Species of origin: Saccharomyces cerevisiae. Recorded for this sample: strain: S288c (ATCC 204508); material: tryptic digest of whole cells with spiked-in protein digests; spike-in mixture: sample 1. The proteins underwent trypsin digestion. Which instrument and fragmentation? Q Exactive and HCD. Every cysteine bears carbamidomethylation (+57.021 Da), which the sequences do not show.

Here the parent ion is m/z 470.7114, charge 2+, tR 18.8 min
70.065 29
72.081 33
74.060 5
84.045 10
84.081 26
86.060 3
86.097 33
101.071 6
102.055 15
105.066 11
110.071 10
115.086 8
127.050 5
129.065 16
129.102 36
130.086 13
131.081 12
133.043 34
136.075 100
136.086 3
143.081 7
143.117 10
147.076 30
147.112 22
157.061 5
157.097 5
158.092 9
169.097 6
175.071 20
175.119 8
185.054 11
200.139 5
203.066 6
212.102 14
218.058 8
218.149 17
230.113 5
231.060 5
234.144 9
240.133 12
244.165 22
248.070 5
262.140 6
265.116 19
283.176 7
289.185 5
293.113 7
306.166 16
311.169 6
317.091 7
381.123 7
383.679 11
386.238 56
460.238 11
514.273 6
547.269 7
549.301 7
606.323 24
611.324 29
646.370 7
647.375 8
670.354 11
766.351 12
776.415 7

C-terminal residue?
The residue is lysine (K).

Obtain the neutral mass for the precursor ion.
It is 939.408 Da, since (m/z − 1.00728) × 2 gives that value.

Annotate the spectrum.
70.065 → Imm-P
84.081 → Imm-K-NH3
129.102 → y1-H2O
130.086 → y1-NH3
133.043 → Imm-C(cam)
136.075 → Imm-Y
147.076 → a2
147.112 → y1
157.061 → b2-H2O
175.071 → b2
200.139 → y2-H2O
218.149 → y2
240.133 → PAA internal
289.185 → y3
317.091 → b3-H2O
381.123 → CGY internal
383.679 → y7^2
386.238 → y4
549.301 → y5
606.323 → y6
766.351 → y7

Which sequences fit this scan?
* SSCGYPAAK 0.99